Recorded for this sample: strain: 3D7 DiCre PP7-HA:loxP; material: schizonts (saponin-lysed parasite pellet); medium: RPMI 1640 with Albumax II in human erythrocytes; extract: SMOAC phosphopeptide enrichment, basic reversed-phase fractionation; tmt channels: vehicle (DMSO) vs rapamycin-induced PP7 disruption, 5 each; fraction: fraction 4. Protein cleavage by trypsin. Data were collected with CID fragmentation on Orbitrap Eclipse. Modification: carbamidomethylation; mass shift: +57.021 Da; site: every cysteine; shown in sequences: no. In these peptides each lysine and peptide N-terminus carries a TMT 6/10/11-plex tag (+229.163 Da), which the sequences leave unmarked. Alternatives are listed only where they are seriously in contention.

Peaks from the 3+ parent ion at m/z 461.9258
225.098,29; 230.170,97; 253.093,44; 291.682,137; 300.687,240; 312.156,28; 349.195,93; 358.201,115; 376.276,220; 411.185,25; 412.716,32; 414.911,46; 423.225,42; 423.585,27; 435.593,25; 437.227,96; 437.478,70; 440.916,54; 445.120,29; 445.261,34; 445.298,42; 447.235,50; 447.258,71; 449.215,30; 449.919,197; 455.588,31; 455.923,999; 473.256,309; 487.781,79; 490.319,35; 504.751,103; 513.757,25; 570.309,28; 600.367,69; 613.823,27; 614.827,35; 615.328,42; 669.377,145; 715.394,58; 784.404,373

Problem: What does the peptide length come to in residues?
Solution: 8 residues long.

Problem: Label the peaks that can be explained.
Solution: 376.276 = y1; 600.367 = y3; 300.687 = y3^2+; 715.394 = y4; 358.201 = y4^2+; 473.256 = b2; 570.309 = b3; 669.377 = b4; 784.404 = b5; 504.751 = b7^2+; 445.298 = y2-18; 291.682 = y3-18^2+; 349.195 = y4-18^2+; 447.258 = y6-18^2+; 445.261 = a2; 455.923 = precursor-18^3+; 225.098 = int. HS; 253.093 = int. DH; 312.156 = int. PVD; 449.215 = int. PVDH; 230.170 = intact tag

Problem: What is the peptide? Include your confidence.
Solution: NEPVDHSK, very high, 98%

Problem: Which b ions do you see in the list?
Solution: b2, b3, b4, b5 and b7.

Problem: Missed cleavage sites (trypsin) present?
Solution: No.

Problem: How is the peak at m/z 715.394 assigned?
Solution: At m/z 715.394: y4, corresponding to the last 4 residues (DHSK), charge 1+.